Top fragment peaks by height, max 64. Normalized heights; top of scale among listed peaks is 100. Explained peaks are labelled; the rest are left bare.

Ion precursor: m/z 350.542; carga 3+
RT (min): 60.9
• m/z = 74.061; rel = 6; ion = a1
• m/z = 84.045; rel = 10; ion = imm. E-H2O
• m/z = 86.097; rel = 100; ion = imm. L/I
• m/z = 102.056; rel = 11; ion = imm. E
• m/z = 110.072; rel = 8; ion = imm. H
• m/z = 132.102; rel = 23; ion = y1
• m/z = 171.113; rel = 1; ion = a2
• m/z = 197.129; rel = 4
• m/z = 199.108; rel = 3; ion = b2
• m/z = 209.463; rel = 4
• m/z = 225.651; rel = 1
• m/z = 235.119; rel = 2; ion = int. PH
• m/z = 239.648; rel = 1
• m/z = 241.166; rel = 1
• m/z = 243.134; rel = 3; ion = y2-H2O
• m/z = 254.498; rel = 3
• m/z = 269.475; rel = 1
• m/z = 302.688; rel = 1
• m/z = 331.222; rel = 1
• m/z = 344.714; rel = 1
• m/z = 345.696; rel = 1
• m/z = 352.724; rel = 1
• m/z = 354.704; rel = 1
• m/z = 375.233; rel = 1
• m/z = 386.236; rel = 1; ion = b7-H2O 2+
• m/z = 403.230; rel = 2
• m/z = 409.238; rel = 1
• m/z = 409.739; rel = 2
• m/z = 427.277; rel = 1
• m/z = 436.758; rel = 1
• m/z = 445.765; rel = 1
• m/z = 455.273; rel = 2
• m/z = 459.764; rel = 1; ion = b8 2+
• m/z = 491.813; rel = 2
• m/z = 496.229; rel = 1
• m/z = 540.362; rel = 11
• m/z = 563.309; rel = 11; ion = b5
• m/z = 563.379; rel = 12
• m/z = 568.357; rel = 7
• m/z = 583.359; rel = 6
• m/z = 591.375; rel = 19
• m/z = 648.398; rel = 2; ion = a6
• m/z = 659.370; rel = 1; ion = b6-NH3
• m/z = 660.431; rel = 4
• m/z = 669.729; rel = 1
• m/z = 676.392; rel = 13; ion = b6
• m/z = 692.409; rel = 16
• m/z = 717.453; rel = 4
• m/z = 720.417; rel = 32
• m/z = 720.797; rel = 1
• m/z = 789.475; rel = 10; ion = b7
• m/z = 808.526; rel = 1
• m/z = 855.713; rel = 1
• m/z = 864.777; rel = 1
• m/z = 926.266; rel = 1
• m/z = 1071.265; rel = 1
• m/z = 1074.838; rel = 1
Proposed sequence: TPHARIIEL (very strong)
Modifications: none
Monoisotopic mass: 1048.6029 Da
Explained intensity: 57%
Bonds covered: 5 of 8
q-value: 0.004
Protein's organism: Homo sapiens
Measured neutral mass: 1048.604 Da

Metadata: Sample: Homo sapiens. Recorded for this sample: material: lung tumor tissue; clinical group: non-small cell lung carcinoma; extract: MHC class I immunoprecipitation (W6/32), eluted peptides. Digestion enzyme: none used. Spectrometer: orbitrap.